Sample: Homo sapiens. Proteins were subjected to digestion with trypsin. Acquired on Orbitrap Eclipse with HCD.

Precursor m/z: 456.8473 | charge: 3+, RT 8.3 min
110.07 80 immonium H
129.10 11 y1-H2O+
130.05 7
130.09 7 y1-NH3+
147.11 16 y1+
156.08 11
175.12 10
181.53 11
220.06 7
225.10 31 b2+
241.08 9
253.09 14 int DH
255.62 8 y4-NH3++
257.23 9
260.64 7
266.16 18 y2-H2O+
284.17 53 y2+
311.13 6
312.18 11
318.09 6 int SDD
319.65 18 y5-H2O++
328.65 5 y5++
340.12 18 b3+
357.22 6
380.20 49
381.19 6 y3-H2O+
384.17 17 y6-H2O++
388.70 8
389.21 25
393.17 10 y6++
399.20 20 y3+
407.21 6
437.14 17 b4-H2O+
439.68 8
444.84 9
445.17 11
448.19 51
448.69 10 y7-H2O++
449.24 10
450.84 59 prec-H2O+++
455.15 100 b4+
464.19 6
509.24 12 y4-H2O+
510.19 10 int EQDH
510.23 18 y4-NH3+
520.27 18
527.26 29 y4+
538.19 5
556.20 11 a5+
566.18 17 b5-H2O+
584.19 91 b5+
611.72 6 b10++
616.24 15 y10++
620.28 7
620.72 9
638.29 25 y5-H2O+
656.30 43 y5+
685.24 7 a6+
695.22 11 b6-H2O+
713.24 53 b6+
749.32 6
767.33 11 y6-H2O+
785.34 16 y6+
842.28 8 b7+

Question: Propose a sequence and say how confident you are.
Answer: HSDDEEEQDHK
Chance of being right: 99%

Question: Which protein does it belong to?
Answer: RNA polymerase-associated protein LEO1 (LEO1, Q8WVC0), residues 260 to 270.

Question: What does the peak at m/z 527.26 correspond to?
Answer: The peak at m/z 527.26 is the ion y4+, which here means the last 4 residues (QDHK), charge 1+.

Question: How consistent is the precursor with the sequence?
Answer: Theoretical m/z 456.8481; mass error -1.8 ppm.